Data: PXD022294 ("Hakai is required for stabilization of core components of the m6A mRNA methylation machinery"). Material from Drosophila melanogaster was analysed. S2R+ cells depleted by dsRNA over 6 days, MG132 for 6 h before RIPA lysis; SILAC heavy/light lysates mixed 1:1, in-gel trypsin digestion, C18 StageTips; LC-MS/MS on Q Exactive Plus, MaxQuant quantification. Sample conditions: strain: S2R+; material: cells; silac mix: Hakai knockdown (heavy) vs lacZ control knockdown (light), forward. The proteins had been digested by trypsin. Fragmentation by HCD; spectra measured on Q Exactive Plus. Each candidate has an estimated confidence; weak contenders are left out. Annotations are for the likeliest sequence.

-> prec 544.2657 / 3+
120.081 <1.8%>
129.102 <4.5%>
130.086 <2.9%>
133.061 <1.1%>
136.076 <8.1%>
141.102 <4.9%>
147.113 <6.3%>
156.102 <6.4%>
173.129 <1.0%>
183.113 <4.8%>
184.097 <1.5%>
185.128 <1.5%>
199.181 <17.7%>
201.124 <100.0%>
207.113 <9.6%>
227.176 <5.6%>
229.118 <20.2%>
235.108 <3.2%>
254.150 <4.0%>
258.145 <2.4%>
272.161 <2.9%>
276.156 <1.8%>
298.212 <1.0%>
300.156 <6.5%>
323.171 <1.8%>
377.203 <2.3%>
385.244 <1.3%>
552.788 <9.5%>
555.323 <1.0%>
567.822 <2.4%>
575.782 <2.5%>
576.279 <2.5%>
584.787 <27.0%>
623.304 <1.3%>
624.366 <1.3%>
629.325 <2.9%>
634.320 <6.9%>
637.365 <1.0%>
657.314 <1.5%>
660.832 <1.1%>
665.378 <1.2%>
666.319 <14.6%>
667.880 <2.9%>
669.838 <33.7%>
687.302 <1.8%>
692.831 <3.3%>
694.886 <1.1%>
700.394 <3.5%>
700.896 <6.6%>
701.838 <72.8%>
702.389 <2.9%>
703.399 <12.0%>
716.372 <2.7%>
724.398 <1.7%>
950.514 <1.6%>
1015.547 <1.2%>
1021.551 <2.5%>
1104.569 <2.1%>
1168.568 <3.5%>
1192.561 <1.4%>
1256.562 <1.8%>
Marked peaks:
129.102 y(1)-H2O
130.086 y(1)-NH3
136.076 immonium Y
147.113 y(1)
185.128 int IA
201.124 a(2)
207.113 int AY-CO
229.118 b(2)
235.108 int AY
258.145 y(2)-H2O
272.161 a(3)
276.156 y(2)
300.156 b(3)
377.203 y(3)
552.788 y(9)-CH4SO++
575.782 y(9)-H2O++
576.279 y(9)-NH3++
584.787 y(9)++
623.304 y(5)-CH4SO
634.320 y(10)-CH4SO++
657.314 y(10)-H2O++
666.319 y(10)++
669.838 y(11)-CH4SO++
687.302 y(5)
692.831 y(11)-H2O++
701.838 y(11)++
1104.569 y(9)-CH4SO
1168.568 y(9)
Ranked matches:
  DIAYPLRDYM[Oxidation]TEK | 99%
Mass error: +2.7 ppm
Matched intensity: 77%
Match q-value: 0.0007